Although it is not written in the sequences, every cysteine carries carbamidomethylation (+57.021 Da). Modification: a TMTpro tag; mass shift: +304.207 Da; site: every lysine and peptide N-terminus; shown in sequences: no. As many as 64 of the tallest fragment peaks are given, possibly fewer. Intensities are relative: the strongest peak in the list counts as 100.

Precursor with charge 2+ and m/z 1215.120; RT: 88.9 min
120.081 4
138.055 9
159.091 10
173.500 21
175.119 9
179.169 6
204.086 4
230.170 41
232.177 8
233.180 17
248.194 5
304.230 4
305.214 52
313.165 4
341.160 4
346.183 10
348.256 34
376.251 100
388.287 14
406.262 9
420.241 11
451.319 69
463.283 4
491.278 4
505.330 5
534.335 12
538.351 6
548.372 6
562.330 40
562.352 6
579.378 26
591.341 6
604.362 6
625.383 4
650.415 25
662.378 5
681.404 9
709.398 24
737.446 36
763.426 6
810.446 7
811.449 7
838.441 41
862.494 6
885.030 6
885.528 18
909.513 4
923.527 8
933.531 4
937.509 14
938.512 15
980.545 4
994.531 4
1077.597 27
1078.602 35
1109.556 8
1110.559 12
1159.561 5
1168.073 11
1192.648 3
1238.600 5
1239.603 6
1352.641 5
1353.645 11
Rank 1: AWFEVGDENPGWSAQK
Conf.: confident
Other possibilities: none found
Modified residues: only the fixed ones
Calculated monoisotopic mass: 2428.2309 Da
Matched intensity: 68%
Backbone bonds with an ion: 15 of 15
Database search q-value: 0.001
Protein: General vesicular transport factor p115 (Uso1, P41542)
Residues: 261-276
Protein's organism: Rattus norvegicus
Precursor neutral mass: 2428.225 Da
Order not shown by the fragments: none
Annotation: y1 +K 451.319, y2 +Q 579.378, y3 +A 650.415, y4 +S 737.446, y5 +W 923.527, y6 +G 980.545, y7 +P 1077.597, b1 +A 376.251, b2 +W 562.330, b3 +F 709.398, b4 +E 838.441, b5 +V 937.509, b6 +G 994.531, b7 +D 1109.556, b8 +E 1238.600, b9 +N 1352.641, y2-NH3 562.352, a1 348.256, a2 534.335, a3 681.404, a4 810.446, a5 909.513, internal PGW 341.160, imm F 120.081, imm W 159.091, whole tag 305.214, a4 isotope 811.449, b5 isotope 938.512, y7 isotope 1078.602, b8 isotope 1239.603

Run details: Sample from Rattus norvegicus. Sample details: material: whole brain. The digesting enzyme was trypsin. Recorded with HCD fragmentation (instrument: Orbitrap Fusion).